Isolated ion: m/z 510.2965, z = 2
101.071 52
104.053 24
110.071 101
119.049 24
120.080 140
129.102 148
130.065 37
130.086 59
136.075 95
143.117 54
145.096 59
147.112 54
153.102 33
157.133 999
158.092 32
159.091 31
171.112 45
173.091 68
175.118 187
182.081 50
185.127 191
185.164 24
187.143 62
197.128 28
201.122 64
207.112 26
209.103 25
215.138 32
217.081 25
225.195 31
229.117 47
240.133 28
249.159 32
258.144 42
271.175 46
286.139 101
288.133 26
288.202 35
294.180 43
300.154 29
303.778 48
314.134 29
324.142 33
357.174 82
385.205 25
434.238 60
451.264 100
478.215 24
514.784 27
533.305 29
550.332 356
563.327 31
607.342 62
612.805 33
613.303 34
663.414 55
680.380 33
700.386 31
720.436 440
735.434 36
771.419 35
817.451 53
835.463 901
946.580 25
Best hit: AIDGIVYLR (0.99)
Modifications: none
Theoretical neutral mass: 1018.5811 Da
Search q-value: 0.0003
Marked peaks:
136.08 Y immonium
143.12 GI-28 internal
157.13 a2
158.09 y1-17
171.11 GI internal
175.12 y1
185.13 b2
201.12 ID-28 internal
229.12 ID internal
271.18 y2-17
286.14 IDG internal
288.20 y2
300.15 b3
357.17 b4
385.21 DGIV internal
434.24 y3-17
451.26 y3
533.31 y4-17
550.33 y4
663.41 y5
720.44 y6
817.45 y7-18
835.46 y7

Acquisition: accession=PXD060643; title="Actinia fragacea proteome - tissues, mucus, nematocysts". The sample was prepared from Actinia fragacea. The enzyme used for digestion was trypsin. Fragmentation was carried out by HCD, with Q Exactive HF as the instrument.